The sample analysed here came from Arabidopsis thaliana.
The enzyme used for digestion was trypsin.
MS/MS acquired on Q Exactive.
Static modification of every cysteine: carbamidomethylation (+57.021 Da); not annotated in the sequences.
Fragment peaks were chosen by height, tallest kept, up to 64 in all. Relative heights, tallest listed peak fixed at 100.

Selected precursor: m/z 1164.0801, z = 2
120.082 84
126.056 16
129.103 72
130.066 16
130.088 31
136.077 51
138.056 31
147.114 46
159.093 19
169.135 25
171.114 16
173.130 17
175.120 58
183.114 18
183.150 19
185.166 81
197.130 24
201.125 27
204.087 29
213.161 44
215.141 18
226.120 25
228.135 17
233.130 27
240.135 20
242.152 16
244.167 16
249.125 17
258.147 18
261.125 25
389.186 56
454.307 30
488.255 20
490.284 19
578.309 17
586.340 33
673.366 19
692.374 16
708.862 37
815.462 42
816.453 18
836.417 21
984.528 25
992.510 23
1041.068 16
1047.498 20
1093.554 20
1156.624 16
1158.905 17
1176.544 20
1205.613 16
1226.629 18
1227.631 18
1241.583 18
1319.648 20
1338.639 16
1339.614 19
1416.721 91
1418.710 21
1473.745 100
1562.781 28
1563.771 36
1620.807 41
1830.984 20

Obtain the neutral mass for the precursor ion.
Taking the proton mass 1.00728 off the m/z and then multiplying by 2 gives 2326.146 Da.

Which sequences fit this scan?
1. VLMDTFFGPPETGVYSPSVQR	secure, 99%

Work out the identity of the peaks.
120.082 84 imm. F
126.056 16 unknown
129.103 72 unknown
130.066 16 unknown
130.088 31 unknown
136.077 51 imm. Y
138.056 31 unknown
147.114 46 unknown
159.093 19 unknown
169.135 25 unknown
171.114 16 unknown
173.130 17 unknown
175.120 58 y1
183.114 18 unknown
183.150 19 unknown
185.166 81 a2
197.130 24 unknown
201.125 27 unknown
204.087 29 unknown
213.161 44 b2
215.141 18 unknown
226.120 25 unknown
228.135 17 unknown
233.130 27 unknown
240.135 20 internal TGV-18
242.152 16 unknown
244.167 16 unknown
249.125 17 unknown
258.147 18 internal TGV
261.125 25 unknown
389.186 56 unknown
454.307 30 unknown
488.255 20 unknown
490.284 19 unknown
578.309 17 unknown
586.340 33 y5
673.366 19 y6
692.374 16 unknown
708.862 37 y13^2
815.462 42 unknown
816.453 18 unknown
836.417 21 y7
984.528 25 unknown
992.510 23 y9
1041.068 16 unknown
1047.498 20 unknown
1093.554 20 y10
1156.624 16 unknown
1158.905 17 unknown
1176.544 20 unknown
1205.613 16 unknown
1226.629 18 unknown
1227.631 18 unknown
1241.583 18 unknown
1319.648 20 y12
1338.639 16 unknown
1339.614 19 unknown
1416.721 91 y13
1418.710 21 unknown
1473.745 100 y14
1562.781 28 unknown
1563.771 36 unknown
1620.807 41 y15
1830.984 20 unknown

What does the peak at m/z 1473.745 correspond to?
m/z: 1473.745 | Ion: y14 | Description: the last 14 residues (GPPETGVYSPSVQR), charge 1+

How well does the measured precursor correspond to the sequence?
The error is +6.6 ppm, given a calculated m/z of 1164.0725.

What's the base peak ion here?
The ion y14 accounts for m/z 1473.745: the last 14 residues (GPPETGVYSPSVQR), charge 1+.